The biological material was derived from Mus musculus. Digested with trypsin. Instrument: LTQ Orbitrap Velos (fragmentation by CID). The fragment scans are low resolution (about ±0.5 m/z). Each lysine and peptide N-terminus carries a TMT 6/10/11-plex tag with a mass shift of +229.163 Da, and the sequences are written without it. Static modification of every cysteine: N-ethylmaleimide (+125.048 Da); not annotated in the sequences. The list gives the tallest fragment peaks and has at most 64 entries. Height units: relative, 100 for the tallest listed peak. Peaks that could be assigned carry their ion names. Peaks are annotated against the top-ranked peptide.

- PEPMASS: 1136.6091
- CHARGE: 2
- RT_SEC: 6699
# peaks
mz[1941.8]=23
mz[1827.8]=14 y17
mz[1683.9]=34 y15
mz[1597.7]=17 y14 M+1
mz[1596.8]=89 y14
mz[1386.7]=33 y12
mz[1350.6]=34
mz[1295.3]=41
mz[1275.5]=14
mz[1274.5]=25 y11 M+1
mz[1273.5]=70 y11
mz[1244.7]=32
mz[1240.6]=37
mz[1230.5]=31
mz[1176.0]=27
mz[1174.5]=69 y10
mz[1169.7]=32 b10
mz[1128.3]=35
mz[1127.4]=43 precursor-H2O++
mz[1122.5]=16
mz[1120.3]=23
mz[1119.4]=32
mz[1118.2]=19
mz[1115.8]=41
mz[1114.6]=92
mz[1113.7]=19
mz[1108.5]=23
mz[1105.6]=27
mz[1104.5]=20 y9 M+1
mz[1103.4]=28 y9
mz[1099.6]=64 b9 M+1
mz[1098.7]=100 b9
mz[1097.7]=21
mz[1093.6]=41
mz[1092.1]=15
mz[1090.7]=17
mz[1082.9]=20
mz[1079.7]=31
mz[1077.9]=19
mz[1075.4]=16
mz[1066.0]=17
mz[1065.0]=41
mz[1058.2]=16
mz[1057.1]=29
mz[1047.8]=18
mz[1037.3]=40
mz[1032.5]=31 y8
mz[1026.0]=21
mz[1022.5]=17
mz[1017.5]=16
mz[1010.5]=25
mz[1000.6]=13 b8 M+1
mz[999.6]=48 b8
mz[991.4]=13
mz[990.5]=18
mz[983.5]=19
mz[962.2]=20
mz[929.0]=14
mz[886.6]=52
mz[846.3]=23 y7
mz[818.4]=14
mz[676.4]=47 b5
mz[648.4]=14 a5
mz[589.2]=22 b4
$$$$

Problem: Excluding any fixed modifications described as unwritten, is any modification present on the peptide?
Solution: The answer is no.

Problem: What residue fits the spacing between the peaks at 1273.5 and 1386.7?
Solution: Gap 113.2: leucine or isoleucine (L/I), residue mass 113.1.

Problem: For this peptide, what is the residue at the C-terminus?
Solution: Arginine, written R.

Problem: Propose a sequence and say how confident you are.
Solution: TNGSSPLLVAAWGACTLTR (confidence 99%)

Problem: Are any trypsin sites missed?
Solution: Missed cleavages: none.